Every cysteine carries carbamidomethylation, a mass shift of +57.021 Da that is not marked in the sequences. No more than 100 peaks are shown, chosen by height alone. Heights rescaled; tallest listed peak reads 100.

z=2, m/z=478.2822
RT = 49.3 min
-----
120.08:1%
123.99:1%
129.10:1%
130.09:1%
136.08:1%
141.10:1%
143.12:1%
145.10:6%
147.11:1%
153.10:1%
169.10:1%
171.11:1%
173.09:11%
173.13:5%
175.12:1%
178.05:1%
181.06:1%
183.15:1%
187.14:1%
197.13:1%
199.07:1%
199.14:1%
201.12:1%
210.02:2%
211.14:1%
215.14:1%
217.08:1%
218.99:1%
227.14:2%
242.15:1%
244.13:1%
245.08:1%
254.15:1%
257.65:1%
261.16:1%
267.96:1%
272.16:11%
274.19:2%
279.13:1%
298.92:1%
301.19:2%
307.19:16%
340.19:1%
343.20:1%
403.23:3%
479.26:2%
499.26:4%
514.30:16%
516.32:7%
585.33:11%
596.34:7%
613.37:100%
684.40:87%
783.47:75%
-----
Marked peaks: 274.19 [y2 +RV], 403.23 [y3 +E], 516.32 [y4 +I], 613.37 [y5 +P], 307.19 [y5^2], 684.40 [y6 +A], 783.47 [y7 +V], 173.09 [b2 +TA], 272.16 [b3 +V], 343.20 [b4 +A], 596.34 [y5-NH3], 254.15 [b3-H2O], 145.10 [a2], 141.10 [int(AP-CO)], 143.12 [int(AV-CO)], 169.10 [int(AP)], 171.11 [int(AV)], 183.15 [int(PI-CO)], 211.14 [int(PI)], 242.15 [int(AVA)], 340.19 [int(PIE)]
Best candidate: TAVAPIERV - firm
Chemical formula: C42H74N12O13
Monoisotopic mass: 954.5498 Da
Mass error: +0.0 ppm
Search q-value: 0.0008
Measured neutral mass: 954.550 Da
Specificity: one end was not made by the enzyme
Residues whose order the peaks leave open: T1-A2, R8-V9

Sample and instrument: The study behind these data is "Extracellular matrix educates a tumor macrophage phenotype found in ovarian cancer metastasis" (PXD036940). Sampled organism(s): Homo sapiens. The sample: clinical group: ovarian cancer metastasis; extract: ECM enrichment, urea solubilization, trypsin digest. Cleaved with trypsin. Data were collected on Q Exactive.